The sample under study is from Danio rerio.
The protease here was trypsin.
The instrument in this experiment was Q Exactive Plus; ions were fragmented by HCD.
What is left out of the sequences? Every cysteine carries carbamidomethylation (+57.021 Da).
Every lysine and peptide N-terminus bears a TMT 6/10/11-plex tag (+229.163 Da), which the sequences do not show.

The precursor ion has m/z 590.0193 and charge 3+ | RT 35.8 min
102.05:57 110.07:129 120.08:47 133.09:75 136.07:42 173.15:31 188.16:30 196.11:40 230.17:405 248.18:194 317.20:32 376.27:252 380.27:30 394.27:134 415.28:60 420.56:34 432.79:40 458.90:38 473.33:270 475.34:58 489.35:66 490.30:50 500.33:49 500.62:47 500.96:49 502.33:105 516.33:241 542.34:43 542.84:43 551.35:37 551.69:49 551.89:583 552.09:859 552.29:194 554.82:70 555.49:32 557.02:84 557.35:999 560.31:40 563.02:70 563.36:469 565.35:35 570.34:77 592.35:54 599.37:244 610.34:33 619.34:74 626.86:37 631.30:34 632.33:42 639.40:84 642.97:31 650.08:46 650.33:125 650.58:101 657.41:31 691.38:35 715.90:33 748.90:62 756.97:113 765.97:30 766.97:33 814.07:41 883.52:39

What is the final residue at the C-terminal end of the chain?
K, that is, lysine.

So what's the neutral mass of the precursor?
1767.036 Da, found by subtracting 1.00728 from the m/z and multiplying the difference by 3.

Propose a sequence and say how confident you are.
SLKPFPS[Phospho]PK 99%

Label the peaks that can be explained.
imm F: 120.08
intact tag: 230.17
b1: 317.20
y1: 376.27
b3^2+: 394.27
y2: 473.33
b5^2+: 516.33
y3-98: 542.34
prec-98^3+: 557.35
b7-98^2+: 599.37
y4-98: 639.40
y6-98: 883.52

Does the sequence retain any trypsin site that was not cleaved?
The peptide contains none.

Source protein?
Protein FAM83H (fam83h, Q1LVV0), residues 926 to 934 (not unique: other genes encoding it, 1).

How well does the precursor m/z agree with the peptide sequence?
Expected m/z 590.0174; deviation +3.2 ppm.